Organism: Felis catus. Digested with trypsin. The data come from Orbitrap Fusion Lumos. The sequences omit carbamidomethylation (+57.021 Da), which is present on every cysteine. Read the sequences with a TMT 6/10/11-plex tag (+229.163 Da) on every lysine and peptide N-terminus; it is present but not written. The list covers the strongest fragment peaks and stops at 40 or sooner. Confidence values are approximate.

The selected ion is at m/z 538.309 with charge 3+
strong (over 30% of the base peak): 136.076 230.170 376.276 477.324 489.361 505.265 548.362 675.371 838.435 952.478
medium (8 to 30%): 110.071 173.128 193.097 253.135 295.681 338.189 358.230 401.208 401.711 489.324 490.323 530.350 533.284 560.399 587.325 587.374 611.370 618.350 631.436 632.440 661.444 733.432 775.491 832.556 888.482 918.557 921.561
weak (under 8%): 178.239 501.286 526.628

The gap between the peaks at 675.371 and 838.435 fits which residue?
A residue mass of 163.063, that of tyrosine (Y), matches the observed gap of 163.064.

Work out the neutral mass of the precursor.
1611.905 Da [(m/z − 1.00728) × 3].

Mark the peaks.
376.276 y1 +K; 477.324 y2 +T; 548.362 y3 +A; 661.444 y4 +L; 775.491 y5 +N; 358.230 b1 +Q; 505.265 b2 +M(+15.99); 618.350 b3 +I; 675.371 b4 +G; 838.435 b5 +Y; 952.478 b6 +N; 530.350 y3-H2O; 611.370 b4-CH4SO; 888.482 b6-CH4SO; 136.076 imm(Y); 230.170 tag ion

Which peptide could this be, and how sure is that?
QM(+15.99)IGYNLATK
Estimated confidence: secure

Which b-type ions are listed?
b1, b2, b3, b4, b5 and b6.

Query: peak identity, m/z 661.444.
m/z 661.444 corresponds to y4, i.e. the last 4 residues (LATK), charge 1+.

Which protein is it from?
Succinate--CoA ligase [ADP-forming] subunit beta, mitochondrial (SUCLG2, A0ABI7W6B3), residues 119 to 128.

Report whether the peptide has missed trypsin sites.
No missed cleavages.